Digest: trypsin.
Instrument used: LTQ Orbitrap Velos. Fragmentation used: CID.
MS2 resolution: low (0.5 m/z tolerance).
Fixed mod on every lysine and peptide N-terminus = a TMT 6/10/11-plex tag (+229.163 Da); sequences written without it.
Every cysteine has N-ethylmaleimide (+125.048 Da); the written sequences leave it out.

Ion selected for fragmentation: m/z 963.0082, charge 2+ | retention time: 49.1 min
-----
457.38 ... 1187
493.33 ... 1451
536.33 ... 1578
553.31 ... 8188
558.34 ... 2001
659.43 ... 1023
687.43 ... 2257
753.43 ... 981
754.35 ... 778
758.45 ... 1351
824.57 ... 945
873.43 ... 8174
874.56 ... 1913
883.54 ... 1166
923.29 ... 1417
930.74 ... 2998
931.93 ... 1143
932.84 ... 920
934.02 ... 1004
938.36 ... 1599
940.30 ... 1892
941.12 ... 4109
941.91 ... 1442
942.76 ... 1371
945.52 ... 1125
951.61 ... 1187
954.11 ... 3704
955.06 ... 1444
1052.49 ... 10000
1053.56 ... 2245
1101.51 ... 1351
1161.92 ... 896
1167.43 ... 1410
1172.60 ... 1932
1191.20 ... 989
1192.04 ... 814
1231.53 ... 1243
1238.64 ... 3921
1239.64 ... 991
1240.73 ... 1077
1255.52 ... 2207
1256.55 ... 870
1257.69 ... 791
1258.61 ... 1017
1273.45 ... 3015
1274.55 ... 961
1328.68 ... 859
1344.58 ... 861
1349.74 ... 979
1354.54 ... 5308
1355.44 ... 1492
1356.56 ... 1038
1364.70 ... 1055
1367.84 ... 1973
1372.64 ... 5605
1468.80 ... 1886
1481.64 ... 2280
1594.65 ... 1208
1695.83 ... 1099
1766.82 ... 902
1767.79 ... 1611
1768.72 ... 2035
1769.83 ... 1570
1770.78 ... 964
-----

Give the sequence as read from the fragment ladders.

The precursor at m/z 963.0082 with charge 2+ has a neutral mass of 1924.002 Da.

y-ion ladder, read starting at the C-terminus, from H2O plus a proton (19.018):
y ion 553.31: +534.29 = an unassigned stretch
y ion 753.43: +200.12 = maybe A + E, or L/I + S, or T + V; order not shown
y ion 824.57: +71.14 = A
y ion 1052.49: +227.92 = C(+125.05)
y ion 1167.43: +114.94 = D
y ion 1238.64: +71.21 = A
y ion 1481.64: +243.00 = maybe D + Q, or E + N, or G + W, or R + S; order not shown
y ion 1594.65: +113.01 = L/I
From the last y ion to the intact peptide (MH+): 330.36 = T with the terminal +229.16

b series, reading in from the N-terminus, initial value a proton (1.007):
b ion 558.34: +557.33 = an unassigned stretch
b ion 687.43: +129.09 = E
b ion 758.45: +71.02 = A
b ion 873.43: +114.98 = D
b ion 1101.51: +228.08 = C(+125.05)
b ion 1172.60: +71.09 = A
b ion 1273.45: +100.85 = T
b ion 1372.64: +99.19 = V
Step from the last b ion to MH+ less water: 534.36 = an unassigned stretch

Between the cleavages of b 558.34 and y 1481.64, by the precursor mass: 113.96 = N

From these steps alone: TLNEADCATV{534.29}. L stands for leucine or isoleucine, which have the same mass.

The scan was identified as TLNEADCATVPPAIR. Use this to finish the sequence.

- PPAIR: calculated 534.328, observed 534.29
The peptide's calculated mass is 1923.993 Da.

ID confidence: 99%
Assigned peaks:
ion	m/z
y5-NH3	536.33
y5	553.31
b3	558.34
a4	659.43
b4	687.43
y7	753.43
b5	758.45
y8	824.57
b6	873.43
b6 13C	874.56
p-H2O 2+	954.11
y9	1052.49
y9 13C	1053.56
b7	1101.51
y10	1167.43
b8	1172.60
y11	1238.64
y11 13C	1239.64
b9-H2O	1255.52
b9	1273.45
b9 13C	1274.55
b10-H2O	1354.54
b10-H2O 13C	1355.44
b10	1372.64
y13	1481.64
y14	1594.65